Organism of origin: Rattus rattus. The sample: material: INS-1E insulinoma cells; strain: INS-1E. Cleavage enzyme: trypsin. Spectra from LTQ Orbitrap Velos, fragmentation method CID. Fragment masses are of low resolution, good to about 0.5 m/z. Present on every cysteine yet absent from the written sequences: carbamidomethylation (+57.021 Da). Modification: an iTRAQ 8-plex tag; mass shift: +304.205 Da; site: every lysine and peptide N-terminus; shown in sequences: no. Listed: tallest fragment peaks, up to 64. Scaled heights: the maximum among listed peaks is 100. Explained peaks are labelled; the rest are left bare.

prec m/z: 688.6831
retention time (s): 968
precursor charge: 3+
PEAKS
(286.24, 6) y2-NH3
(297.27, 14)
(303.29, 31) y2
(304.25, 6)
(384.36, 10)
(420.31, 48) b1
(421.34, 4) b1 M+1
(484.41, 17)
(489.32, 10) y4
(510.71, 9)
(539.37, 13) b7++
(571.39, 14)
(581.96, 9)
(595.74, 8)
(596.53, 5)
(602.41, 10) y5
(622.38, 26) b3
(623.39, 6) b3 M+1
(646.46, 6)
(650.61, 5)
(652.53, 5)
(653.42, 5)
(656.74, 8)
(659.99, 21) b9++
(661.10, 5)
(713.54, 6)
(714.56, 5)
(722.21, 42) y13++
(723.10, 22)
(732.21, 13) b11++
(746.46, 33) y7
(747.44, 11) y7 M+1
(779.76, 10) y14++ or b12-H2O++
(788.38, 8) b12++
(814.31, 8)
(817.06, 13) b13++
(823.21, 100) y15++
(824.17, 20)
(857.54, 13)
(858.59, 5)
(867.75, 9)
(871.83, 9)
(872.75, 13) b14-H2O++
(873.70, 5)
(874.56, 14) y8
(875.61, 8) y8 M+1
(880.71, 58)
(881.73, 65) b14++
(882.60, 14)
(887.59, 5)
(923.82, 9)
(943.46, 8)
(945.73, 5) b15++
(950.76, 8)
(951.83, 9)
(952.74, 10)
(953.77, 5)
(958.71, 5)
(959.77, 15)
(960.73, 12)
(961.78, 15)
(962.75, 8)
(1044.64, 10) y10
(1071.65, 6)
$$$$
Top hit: DSDRNQGLQGSLGEQR (99%)
Modified residues: only the fixed ones; Formula: C75[13C]7H138N29[15N]O32; Calculated mass: 2063.0299 Da; Precursor error: -1.2 ppm; Explained intensity: 56%; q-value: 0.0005; From protein: CWC25 spliceosome-associated protein homolog (Cwc25, A0A8I5ZK98); Protein positions: 253-268; Order taken from the database: S2-D3, R4-Q6, G10-S11